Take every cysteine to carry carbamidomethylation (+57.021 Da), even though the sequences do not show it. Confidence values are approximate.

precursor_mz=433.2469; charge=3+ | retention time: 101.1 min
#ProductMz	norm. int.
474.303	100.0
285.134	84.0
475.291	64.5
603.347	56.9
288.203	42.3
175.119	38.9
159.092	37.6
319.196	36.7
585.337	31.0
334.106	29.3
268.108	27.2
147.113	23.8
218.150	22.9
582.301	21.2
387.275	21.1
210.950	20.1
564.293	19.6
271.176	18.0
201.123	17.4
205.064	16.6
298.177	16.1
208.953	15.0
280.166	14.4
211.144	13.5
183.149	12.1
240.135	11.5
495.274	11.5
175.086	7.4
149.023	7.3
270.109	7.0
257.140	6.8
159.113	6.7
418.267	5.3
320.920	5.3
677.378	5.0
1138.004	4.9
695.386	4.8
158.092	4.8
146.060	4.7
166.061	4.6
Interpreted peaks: y1 +R (175.119), y2 +I (288.203), y3 +V (387.275), y4 +S (474.303), y5 +E (603.347), b2 +FH (285.134), b4 +PL (495.274), b5 +S (582.301), b6 +L (695.386), y1-NH3 (158.092), y2-NH3 (271.176), y5-H2O (585.337), b5-H2O (564.293), b6-H2O (677.378), a2 (257.140), int(PL-CO) (183.149), int(LS) (201.123), int(PL) (211.144), int(PLS-H2O) (280.166), int(PLS) (298.177)
Candidates, best first:
#1 FHPLSLESVIR - 99%
Theoretical neutral mass: 1296.7190 Da
Precursor mass error: -0.1 ppm
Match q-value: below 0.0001
Protein match: Uncharacterized protein (B9G79_01245, A0A1Z3N484)
Location: 152-162
Protein's organism: Bdellovibrio bacteriovorus
Neutral mass: 1296.719 Da
Order taken from the database: F1-H2, P3-L4

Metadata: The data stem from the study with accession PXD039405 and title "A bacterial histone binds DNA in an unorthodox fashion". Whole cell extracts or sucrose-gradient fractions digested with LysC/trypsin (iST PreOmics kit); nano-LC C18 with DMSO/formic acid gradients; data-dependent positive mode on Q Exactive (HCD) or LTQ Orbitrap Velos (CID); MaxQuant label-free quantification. Sample conditions: organism: Bdellovibrio bacteriovorus; material: cells; extract: whole cell extract; method: Q Exactive, HCD, 120 min gradient. Proteins were subjected to digestion with trypsin. Ion dissociation was performed by HCD.